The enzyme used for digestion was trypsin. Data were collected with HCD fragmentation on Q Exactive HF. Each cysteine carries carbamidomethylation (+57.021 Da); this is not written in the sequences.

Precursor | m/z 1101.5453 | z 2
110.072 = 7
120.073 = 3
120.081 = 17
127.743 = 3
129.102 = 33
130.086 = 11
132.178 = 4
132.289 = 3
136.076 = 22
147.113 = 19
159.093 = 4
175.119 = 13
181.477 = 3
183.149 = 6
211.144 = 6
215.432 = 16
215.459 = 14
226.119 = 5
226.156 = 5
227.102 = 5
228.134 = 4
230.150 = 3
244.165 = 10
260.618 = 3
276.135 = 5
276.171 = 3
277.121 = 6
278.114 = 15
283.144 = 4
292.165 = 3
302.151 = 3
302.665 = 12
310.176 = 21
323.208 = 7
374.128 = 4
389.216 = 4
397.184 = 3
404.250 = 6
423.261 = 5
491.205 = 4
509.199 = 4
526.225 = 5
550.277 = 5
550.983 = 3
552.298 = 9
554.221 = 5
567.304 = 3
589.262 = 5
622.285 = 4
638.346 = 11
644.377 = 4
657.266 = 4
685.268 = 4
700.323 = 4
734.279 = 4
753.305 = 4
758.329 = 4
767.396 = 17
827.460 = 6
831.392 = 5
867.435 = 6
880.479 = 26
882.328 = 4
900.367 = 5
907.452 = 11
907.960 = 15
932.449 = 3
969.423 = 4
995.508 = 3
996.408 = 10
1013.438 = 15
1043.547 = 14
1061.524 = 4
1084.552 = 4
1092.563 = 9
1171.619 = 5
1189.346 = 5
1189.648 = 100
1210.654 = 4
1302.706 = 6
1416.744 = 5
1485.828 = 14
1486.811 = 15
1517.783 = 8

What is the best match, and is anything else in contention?
  GGYFEMTNIPPKTVDEIYK - firm

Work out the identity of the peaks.
imm. F 120.081
y_1-H2O+ 129.102
y_1-NH3+ 130.086
imm. Y 136.076
y_1+ 147.113
b_3+ 278.114
y_2-H2O+ 292.165
y_2+ 310.176
internal PPK 323.208
y_3+ 423.261
a_5+ 526.225
y_4+ 552.298
b_5+ 554.221
internal PPKTVD 638.346
a_6+ 657.266
b_6+ 685.268
y_7+ 867.435
b_8-H2O+ 882.328
b_8+ 900.367
b_9-NH3+ 996.408
b_9+ 1013.438
y_10-H2O+ 1171.619
y_10+ 1189.648
y_11+ 1302.706